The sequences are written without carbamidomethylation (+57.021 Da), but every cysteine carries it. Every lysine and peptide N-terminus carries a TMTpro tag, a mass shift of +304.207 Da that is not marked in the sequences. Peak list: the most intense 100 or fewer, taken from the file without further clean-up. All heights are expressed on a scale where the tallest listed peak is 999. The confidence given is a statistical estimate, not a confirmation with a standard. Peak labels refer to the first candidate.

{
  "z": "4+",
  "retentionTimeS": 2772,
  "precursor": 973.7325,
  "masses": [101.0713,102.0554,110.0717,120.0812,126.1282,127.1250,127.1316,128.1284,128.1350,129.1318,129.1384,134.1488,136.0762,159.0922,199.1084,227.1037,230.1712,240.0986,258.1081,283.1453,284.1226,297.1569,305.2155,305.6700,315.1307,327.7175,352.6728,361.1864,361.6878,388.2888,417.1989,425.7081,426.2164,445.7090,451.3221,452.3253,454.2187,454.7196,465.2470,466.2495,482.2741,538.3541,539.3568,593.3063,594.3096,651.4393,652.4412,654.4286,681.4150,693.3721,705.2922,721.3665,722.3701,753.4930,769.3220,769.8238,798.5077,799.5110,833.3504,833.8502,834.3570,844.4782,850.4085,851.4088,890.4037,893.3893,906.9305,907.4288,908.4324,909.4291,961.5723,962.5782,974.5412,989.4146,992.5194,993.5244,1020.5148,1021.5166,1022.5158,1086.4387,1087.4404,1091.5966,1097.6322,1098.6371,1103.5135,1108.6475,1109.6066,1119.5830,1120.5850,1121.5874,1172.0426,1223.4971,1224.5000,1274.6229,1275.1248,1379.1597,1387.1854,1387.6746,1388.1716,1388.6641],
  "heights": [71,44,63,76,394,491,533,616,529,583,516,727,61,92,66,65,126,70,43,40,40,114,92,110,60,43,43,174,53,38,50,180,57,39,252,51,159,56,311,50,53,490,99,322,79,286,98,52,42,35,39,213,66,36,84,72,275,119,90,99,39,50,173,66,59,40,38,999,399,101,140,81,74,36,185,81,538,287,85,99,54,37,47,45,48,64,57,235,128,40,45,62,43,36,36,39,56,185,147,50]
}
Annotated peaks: 451.3221 is y1 +K, 538.3541 is y2 +S, 651.4393 is y3 +L, 798.5077 is y4 +F, 961.5723 is y5 +Y, 1108.6475 is y6 +F, 465.2470 is b1 +C, 593.3063 is b2 +Q, 721.3665 is b3 +Q, 850.4085 is b4 +E, 907.4288 is b5 +G, 1020.5148 is b6 +L, 1119.5830 is b7 +V, 890.4037 is b5-NH3, 693.3721 is a3, 992.5194 is a6, 199.1084 is int. PE-CO, 227.1037 is int. PE, 240.0986 is int. QE-H2O, 258.1081 is int. QE, 315.1307 is int. QEG, 101.0713 is imm. Q, 102.0554 is imm. E, 110.0717 is imm. H, 120.0812 is imm. F, 136.0762 is imm. Y, 159.0922 is imm. W, 305.2155 is intact tag, 126.1282 is reporter, 127.1250 is reporter, 127.1316 is reporter, 128.1284 is reporter, 128.1350 is reporter, 129.1318 is reporter, 129.1384 is reporter, 134.1488 is reporter, 452.3253 is y1 isotope, 466.2495 is b1 isotope, 539.3568 is y2 isotope, 594.3096 is b2 isotope, 652.4412 is y3 isotope, 722.3701 is b3 isotope, 799.5110 is y4 isotope, 851.4088 is b4 isotope, 908.4324 is b5 isotope, 909.4291 is b5 2nd isotope, 962.5782 is y5 isotope, 993.5244 is a6 isotope, 1021.5166 is b6 isotope, 1022.5158 is b6 2nd isotope, 1120.5850 is b7 isotope, 1121.5874 is b7 2nd isotope
First choice: CQQEGLVPEGSADEERDHWQQFYFLSK, confident, 99%
Modified residues: only the fixed ones
Precursor mass error: +4.9 ppm
Intensity explained: 78%
Taxon: Mus musculus
Apparently also in the isolation window: VIHVVTSEMDNYEPGVYTEK (3+, m/z 973.51): 654.4286 is b3, 681.4150 is y3, 753.4930 is b4, 844.4782 is y4

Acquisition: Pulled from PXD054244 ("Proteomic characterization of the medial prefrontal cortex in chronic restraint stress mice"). The sample comes from Mus musculus. The digesting enzyme was trypsin. The data come from Orbitrap Fusion Lumos.